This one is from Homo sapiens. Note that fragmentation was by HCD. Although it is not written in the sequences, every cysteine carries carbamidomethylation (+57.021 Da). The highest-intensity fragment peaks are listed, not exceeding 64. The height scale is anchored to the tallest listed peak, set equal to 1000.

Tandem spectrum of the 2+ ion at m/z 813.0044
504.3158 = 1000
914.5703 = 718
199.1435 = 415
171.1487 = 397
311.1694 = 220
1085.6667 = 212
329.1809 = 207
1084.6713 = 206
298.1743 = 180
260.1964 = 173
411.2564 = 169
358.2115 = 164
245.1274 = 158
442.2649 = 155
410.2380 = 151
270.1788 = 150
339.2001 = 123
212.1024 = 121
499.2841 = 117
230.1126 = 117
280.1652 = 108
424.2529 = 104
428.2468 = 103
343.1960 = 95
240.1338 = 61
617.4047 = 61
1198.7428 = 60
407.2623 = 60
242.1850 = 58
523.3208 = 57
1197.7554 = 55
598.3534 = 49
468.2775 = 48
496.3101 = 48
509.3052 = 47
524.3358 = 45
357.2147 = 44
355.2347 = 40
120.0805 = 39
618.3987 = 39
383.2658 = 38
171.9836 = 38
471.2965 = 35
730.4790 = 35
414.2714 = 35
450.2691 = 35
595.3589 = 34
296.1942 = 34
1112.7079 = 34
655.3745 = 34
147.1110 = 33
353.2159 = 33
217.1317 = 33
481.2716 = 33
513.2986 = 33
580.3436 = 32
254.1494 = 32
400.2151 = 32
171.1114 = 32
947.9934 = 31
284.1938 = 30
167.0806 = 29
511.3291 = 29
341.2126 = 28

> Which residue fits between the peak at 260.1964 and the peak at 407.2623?
Gap 147.0659: phenylalanine (F), residue mass 147.0684.

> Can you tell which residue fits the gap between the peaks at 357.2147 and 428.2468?
The interval measures 71.0321 and matches alanine (A), residue mass 71.0371.

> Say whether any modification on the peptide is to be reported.
None to report.

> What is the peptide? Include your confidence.
VVASALGIPSLLPFLK 0.99

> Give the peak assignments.
- 120.08: imm. F
- 147.11: y1+
- 171.11: int(VA)
- 171.15: a2+
- 199.14: b2+
- 212.10: int(ASA-H2O)
- 217.13: int(PF-CO)
- 230.11: int(ASA)
- 242.19: a3+
- 245.13: int(PF)
- 260.20: y2+
- 270.18: b3+
- 280.17: int(IPS-H2O)
- 284.19: int(LGI)
- 298.17: int(IPS)
- 329.18: int(VASA)
- 339.20: b4-H2O+
- 343.20: int(ASAL)
- 355.23: int(ALGI)
- 357.21: b4+
- 358.21: int(LPF)
- 407.26: y3+
- 410.24: b5-H2O+
- 411.26: int(IPSL)
- 428.25: b5+
- 471.30: int(LLPF)
- 504.32: y4+
- 523.32: b6-H2O+
- 580.34: b7-H2O+
- 598.35: b7+
- 617.40: y5+
- 655.37: int(PSLLPF)
- 730.48: y6+
- 914.57: y8+
- 1084.67: y10+
- 1085.67: y10+ isotope
- 1197.76: y11+

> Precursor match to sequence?
The theoretical value, m/z 813.0055, yields a relative error of -1.3 ppm.

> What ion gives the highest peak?
Identity of m/z 504.3158: y4+ - the last 4 residues (PFLK), charge 1+.